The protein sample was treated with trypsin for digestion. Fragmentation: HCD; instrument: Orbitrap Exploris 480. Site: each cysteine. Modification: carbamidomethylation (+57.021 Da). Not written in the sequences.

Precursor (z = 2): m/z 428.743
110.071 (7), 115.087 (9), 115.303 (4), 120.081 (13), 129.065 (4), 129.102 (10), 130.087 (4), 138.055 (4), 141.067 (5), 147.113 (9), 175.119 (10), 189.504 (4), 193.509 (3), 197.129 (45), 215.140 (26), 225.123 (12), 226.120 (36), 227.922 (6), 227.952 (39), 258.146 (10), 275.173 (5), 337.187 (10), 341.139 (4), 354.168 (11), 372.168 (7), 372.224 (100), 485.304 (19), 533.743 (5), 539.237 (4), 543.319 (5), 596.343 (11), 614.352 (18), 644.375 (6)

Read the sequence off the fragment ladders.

The precursor appears at m/z 428.743 with charge 2+; its neutral mass is 855.471 Da.

y series read C-terminus first; origin at water plus a proton (19.018):
y1 147.113: +128.095 = K
y2 275.173: +128.060 = Q
y3 372.224: +97.051 = P
y4 485.304: +113.080 = L/I
y5 614.352: +129.048 = E
Subtracting the last y ion from MH+: 242.13 = tentatively E + L/I, or K + N, order unknown

These singly charged ions give only part of the sequence: (242.13 Da)ELPQK. Leu and Ile weigh the same, so both are written L.

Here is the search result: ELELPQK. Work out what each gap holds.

EL weighs 242.127, for the gap of 242.13.
Whole peptide: calculated 855.470 Da, measured 855.471.

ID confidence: 99%
Peak annotations: 129.102 [y_1-H2O], 130.087 [y_1-NH3], 147.113 [y_1], 215.140 [a_2], 225.123 [b_2-H2O], 226.120 [PQ internal], 258.146 [y_2-NH3], 275.173 [y_2], 354.168 [b_3-H2O], 372.224 [y_3], 485.304 [y_4], 596.343 [y_5-H2O], 614.352 [y_5]